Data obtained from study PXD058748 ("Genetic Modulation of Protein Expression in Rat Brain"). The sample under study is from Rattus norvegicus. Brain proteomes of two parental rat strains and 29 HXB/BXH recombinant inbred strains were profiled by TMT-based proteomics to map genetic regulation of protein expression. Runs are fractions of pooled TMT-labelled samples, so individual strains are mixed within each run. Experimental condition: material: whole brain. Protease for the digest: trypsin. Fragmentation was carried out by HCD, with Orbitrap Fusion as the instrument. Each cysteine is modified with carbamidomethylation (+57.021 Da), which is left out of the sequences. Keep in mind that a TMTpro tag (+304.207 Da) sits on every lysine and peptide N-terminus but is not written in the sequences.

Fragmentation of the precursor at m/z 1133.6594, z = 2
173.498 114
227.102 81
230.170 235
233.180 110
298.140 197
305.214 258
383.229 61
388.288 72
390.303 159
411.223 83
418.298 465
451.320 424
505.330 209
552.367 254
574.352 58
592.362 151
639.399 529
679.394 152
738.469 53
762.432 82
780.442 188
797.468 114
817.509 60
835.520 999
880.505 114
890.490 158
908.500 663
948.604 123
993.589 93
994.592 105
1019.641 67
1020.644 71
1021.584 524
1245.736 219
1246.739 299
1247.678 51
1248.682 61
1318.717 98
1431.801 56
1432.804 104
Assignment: LSSSTQLPEALPVSTK (prob. 99%)
Elemental formula: C88[13C]14H174N20[15N]4O32 | Monoisotopic mass: 2265.3077 Da | Precursor error: -1.5 ppm | Explained intensity: 90%
Fragment matches: internal PE (227.102), internal PEA (298.140), whole tag (305.214), a1 (390.303), internal LPEA (411.223), b1 (418.298), y1 (451.320), b2 (505.330), y2 (552.367), b3-H2O (574.352), b3 (592.362), y3 (639.399), b4 (679.394), y4 (738.469), b5-H2O (762.432), b5 (780.442), y5-H2O (817.509), y5 (835.520), a6 (880.505), b6-H2O (890.490), b6 (908.500), y6 (948.604), a7 (993.589), a7 13C (994.592), y7 (1019.641), y7 13C (1020.644), b7 (1021.584), y9 (1245.736), y9 13C (1246.739), b9 (1247.678), b9 13C (1248.682), b10 (1318.717), b11 (1431.801)